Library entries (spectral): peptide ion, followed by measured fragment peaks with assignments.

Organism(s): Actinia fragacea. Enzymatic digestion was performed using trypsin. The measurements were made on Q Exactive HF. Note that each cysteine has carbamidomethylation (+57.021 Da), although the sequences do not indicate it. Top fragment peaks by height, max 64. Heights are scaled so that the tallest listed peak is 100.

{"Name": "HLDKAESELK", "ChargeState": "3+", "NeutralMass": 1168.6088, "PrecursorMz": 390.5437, "mz": [129.102, 110.071, 159.076, 136.075, 147.113, 885.397, 159.112, 130.086, 175.119, 770.370, 491.728, 610.340, 251.150, 443.203, 187.107, 328.155, 260.196, 411.245, 187.071, 185.092, 149.023, 101.071, 102.055, 605.311, 213.086, 845.429, 223.155, 476.271, 539.304, 210.326, 385.688, 242.149, 173.092, 480.242, 217.081, 366.176, 141.066, 274.187, 283.158, 676.346, 226.118, 326.168, 535.243, 155.081, 274.153, 131.118, 133.043, 157.097, 348.165, 120.081, 237.123, 199.071, 483.222, 297.119, 283.139, 238.634, 157.134, 300.154, 427.209, 446.711, 240.097, 171.076, 471.236, 207.113], "h": [100, 43, 30, 27, 24, 24, 22, 20, 18, 17, 15, 14, 14, 14, 13, 12, 12, 11, 11, 11, 11, 10, 10, 9, 9, 9, 9, 8, 8, 8, 8, 7, 7, 7, 7, 6, 6, 6, 6, 6, 6, 5, 5, 5, 5, 5, 5, 5, 5, 4, 4, 4, 4, 4, 4, 4, 4, 4, 4, 4, 4, 4, 3, 3], "ion": ["y1-H2O", "immonium H", "", "", "y1", "", "", "y1-NH3", "", "", "", "", "b2", "", "", "", "y2", "", "", "", "", "", "immonium E", "y5", "", "", "a2", "y4", "", "", "", "", "", "", "", "b3", "", "", "b5 2+", "y6", "", "", "", "", "b5-H2O 2+", "", "", "", "b3-H2O", "", "", "", "", "", "", "b4-H2O 2+", "", "", "", "b8-H2O 2+", "", "", "", ""]}
Certainty: 0.99

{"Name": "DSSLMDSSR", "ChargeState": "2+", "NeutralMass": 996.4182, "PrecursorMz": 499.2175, "mz": [595.248, 136.075, 129.102, 175.118, 464.209, 272.087, 349.182, 795.364, 110.071, 173.128, 175.071, 708.330, 147.112, 185.055, 255.144, 254.076, 481.286, 478.265, 133.043, 130.086, 201.123, 203.066, 120.081, 102.055, 482.271, 104.053, 101.071, 130.050, 235.144, 211.136, 272.171, 359.118, 244.165, 244.092, 691.316, 213.050, 672.327, 290.097, 294.180, 158.092, 230.077, 183.112, 187.071, 141.065, 638.293, 234.144, 157.060, 389.180, 112.087, 159.112, 143.117, 159.076, 129.066, 185.092, 197.128, 674.288, 215.139, 563.257, 202.082, 357.176, 155.117, 288.203, 157.097, 217.136], "h": [100, 80, 62, 54, 50, 44, 42, 40, 39, 37, 37, 33, 32, 31, 30, 28, 25, 23, 22, 22, 22, 21, 20, 18, 18, 15, 13, 12, 12, 11, 11, 10, 10, 10, 10, 10, 10, 10, 9, 9, 9, 9, 9, 9, 8, 8, 8, 8, 8, 8, 7, 7, 7, 7, 7, 7, 7, 7, 7, 7, 7, 7, 7, 6], "ion": ["y5", "", "", "y1", "y4", "b3-H2O", "y3", "y7", "", "", "a2", "y6", "", "b2-H2O", "", "", "", "", "", "", "", "b2", "", "", "", "immonium M", "", "", "", "", "", "", "", "", "", "", "", "b3", "", "y1-NH3", "", "", "", "", "", "", "", "y7-H2O 2+", "immonium R-NH3", "", "", "", "", "", "", "", "", "", "", "", "", "", "", ""]}
Certainty: 0.99